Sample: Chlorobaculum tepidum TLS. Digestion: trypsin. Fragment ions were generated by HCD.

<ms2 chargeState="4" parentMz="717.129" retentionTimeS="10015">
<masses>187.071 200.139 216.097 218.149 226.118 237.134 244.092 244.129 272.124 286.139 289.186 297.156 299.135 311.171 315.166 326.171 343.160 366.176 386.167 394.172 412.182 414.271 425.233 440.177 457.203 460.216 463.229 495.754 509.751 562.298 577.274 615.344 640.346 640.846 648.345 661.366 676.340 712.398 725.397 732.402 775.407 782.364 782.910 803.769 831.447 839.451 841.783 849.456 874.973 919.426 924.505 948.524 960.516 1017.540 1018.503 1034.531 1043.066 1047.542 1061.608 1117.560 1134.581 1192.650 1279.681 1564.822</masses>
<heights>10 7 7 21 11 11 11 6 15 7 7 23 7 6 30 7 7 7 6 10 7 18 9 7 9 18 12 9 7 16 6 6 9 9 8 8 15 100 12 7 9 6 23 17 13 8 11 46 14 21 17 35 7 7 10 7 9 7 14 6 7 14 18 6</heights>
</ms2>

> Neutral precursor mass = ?
2864.487 Da, from (m/z − 1.00728) × 4.

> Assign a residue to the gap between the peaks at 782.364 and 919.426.
Delta = 137.062; match: histidine (H) (residue mass 137.059).

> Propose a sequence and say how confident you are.
1. AN(deam)GVNPVEHVVALDGLSMIVHPSNPVAK	98%

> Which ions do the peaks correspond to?
b2 (187.07), y2-H2O (200.14), a3 (216.10), y2 (218.15), HV internal (237.13), b3 (244.09), N(deam)GV internal (272.12), LDG internal (286.14), PSN internal (299.14), VNP internal (311.17), a4 (315.17), PVE internal (326.17), b4 (343.16), VEH internal (366.18), N(deam)GVN internal (386.17), y4 (414.27), y8++ (425.23), b5-NH3 (440.18), b5 (457.20), b9++ (460.22), PVEH internal (463.23), b10++ (509.75), PVEHV internal (562.30), y6 (615.34), y12++ (640.35), y12++ M+1 (640.85), PVEHVV internal (661.37), y7 (712.40), y14++ (725.40), b8 (782.36), y15++ (782.91), y23+++ (803.77), y8-H2O (831.45), y16++ (839.45), y24+++ (841.78), y8 (849.46), y17++ (874.97), b9 (919.43), y18++ (924.51), y9 (948.52), b10 (1018.50), y10 (1061.61), b11 (1117.56), y11 (1192.65), y12 (1279.68), y15 (1564.82)

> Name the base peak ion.
The ion y7 accounts for m/z 712.398: the last 7 residues (PSNPVAK), charge 1+.

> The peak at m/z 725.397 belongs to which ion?
The peak at m/z 725.397 comes from y14++, that is, the last 14 residues (GLSMIVHPSNPVAK), charge 2+.

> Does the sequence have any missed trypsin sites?
No, none.